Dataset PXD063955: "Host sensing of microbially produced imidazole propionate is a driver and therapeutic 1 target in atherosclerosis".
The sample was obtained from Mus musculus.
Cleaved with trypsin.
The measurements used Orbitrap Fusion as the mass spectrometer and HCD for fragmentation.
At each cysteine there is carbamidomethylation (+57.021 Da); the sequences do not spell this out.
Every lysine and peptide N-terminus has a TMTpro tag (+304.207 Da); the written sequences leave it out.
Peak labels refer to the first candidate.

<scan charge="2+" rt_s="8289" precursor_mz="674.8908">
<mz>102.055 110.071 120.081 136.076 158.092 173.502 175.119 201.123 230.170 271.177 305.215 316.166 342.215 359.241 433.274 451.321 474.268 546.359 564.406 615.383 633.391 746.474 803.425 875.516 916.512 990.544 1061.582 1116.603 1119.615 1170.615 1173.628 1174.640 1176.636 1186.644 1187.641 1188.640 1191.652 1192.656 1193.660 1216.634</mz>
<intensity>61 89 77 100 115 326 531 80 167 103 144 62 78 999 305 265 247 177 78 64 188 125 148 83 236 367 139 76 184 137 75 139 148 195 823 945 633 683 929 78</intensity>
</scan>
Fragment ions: 175.119 = y1 +R, 359.241 = y3 +AL, 474.268 = y4 +D, 803.425 = y7 +SLE, 916.512 = y8 +I, 433.274 = b1 +Q, 546.359 = b2 +I, 633.391 = b3 +S, 746.474 = b4 +L, 875.516 = b5 +E, 990.544 = b6 +D, 1061.582 = b7 +A, 158.092 = y1-NH3, 271.177 = y2-NH3, 342.215 = y3-NH3, 615.383 = b3-H2O, 102.055 = imm(E), 305.215 = intact tag
Call: QISLEDALR (high)
Monoisotopic mass: 1347.7683 Da | Matched intensity: 40% | Bonds covered: 8 of 8 | Neutral mass: 1347.767 Da